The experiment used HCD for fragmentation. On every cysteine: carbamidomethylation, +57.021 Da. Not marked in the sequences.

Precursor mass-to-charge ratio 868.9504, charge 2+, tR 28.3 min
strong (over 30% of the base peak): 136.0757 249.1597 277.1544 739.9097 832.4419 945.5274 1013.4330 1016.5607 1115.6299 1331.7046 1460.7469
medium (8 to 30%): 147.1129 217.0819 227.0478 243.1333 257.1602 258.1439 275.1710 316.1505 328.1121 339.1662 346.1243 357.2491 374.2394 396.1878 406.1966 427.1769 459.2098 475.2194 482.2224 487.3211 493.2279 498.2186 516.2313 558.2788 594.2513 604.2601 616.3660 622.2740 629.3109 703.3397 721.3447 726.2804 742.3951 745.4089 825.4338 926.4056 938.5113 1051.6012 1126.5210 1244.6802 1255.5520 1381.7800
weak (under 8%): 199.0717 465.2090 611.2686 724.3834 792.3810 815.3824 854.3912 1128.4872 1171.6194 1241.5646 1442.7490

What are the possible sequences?
YLESEVAISEELVQK
Estimated confidence: 99%
Other candidates: nothing close

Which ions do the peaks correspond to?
{"y1": 147.1129, "y2": 275.1710, "y3": 374.2394, "y4": 487.3211, "y5": 616.3660, "y6": 745.4089, "y7": 832.4419, "y8": 945.5274, "y9": 1016.5607, "y10": 1115.6299, "y11": 1244.6802, "y12": 1331.7046, "y13": 1460.7469, "b2": 277.1544, "b3": 406.1966, "b4": 493.2279, "b5": 622.2740, "b6": 721.3447, "b7": 792.3810, "y2-H2O": 257.1602, "y2-NH3": 258.1439, "y13-H2O": 1442.7490, "b4-H2O": 475.2194, "b5-H2O": 604.2601, "a2": 249.1597, "int. ES-H2O": 199.0717, "int. ES": 217.0819, "int. LE": 243.1333, "int. SEV": 316.1505, "int. ESE-H2O": 328.1121, "int. ESE": 346.1243, "int. LESE": 459.2098, "immonium Y": 136.0757}

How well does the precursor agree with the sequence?
The calculated m/z comes out at 868.9513, for an error of -1.0 ppm.

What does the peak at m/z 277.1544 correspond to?
You are looking at b2 at m/z 277.1544, which corresponds to the first 2 residues (YL), charge 1+.

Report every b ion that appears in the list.
b2, b3, b4, b5, b6 and b7.

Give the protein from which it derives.
Reticulon-4 (RTN4, Q9NQC3), residues 1076 to 1090.